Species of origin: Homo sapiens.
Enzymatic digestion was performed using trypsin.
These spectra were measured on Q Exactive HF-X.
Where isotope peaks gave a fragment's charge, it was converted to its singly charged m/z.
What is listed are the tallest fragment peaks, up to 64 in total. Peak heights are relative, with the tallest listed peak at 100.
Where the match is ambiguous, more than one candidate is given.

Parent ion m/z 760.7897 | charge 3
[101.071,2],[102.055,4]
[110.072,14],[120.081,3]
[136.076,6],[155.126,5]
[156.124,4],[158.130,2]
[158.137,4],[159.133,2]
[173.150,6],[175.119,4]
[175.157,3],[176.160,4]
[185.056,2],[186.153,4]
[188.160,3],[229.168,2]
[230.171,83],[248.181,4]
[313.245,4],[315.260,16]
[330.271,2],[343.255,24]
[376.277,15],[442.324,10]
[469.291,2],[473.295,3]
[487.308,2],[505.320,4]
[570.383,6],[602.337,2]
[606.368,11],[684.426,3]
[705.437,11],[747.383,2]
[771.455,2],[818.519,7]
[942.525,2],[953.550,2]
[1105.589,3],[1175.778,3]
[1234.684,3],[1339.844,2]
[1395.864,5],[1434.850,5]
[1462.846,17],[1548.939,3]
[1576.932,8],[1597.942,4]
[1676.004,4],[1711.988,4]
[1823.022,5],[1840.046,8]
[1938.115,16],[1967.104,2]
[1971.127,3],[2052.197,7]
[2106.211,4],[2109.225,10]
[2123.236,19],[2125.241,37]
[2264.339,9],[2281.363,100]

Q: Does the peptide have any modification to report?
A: Yes, it has a TMT 6/10/11-plex tag on the N-terminus, a TMT 6/10/11-plex tag on K9 and a TMT 6/10/11-plex tag on K14.

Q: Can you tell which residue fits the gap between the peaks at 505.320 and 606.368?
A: The residue matching the gap of 101.048 is threonine (T), residue mass 101.048.

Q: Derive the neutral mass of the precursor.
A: A neutral mass of 2279.347 Da follows from (m/z − 1.00728) × 3.

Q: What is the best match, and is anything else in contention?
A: (tmt)-IVQNSNGYK(tmt)IVTEK(tmt)
Match confidence: firm, 99%

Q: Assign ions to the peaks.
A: 376.277 -> y1, 505.320 -> y2, 606.368 -> y3, 705.437 -> y4, 818.519 -> y5, 1175.778 -> y6, 1395.864 -> y8, 1938.115 -> y13, 343.255 -> b1, 442.324 -> b2, 570.383 -> b3, 684.426 -> b4, 771.455 -> b5, 942.525 -> b7, 1105.589 -> b8, 1462.846 -> b9, 487.308 -> y2-18, 315.260 -> a1, 1434.850 -> a9, 101.071 -> imm Q, 102.055 -> imm E, 136.076 -> imm Y, 230.171 -> tag ion

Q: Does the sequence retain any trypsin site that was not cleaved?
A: 1, located after K9.

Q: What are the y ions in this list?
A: y1, y2, y3, y4, y5, y6, y8 and y13.

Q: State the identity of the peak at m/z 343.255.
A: m/z: 343.255 | Ion: b1 | Description: the first residue (I), charge 1+

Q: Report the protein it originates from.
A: UDP-glucose 6-dehydrogenase (UGDH, O60701), residues 116 to 129.